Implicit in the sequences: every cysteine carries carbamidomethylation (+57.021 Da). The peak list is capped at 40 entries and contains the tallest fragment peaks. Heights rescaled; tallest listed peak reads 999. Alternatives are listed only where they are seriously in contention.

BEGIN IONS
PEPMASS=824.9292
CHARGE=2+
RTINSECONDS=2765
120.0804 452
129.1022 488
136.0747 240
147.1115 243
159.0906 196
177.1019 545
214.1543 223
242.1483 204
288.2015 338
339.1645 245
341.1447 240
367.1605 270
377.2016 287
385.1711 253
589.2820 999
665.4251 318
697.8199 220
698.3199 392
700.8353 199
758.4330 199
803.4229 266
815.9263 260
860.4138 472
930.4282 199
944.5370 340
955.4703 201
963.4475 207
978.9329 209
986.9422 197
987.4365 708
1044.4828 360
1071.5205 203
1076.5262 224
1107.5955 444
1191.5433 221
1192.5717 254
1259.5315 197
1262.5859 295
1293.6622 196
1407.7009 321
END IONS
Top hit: QLNGEYSVELIDLR
Assignment confidence: 90%
Calculated mass: 1647.8468 Da
Error: -1.8 ppm
Residues whose order the peaks leave open: Q1-L2, G4-E5, S7-V8, E9-D12, L13-R14
Peak identities: 136.0747 immonium Y, 214.1543 a2, 242.1483 b2, 288.2015 y2, 339.1645 b3-NH3, 758.4330 y6, 815.9263 precursor-H2O²⁺, 944.5370 y8, 1107.5955 y9, 1293.6622 y11, 1407.7009 y12

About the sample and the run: Enzyme used for proteolysis: trypsin. Acquired on LTQ Orbitrap Elite with HCD.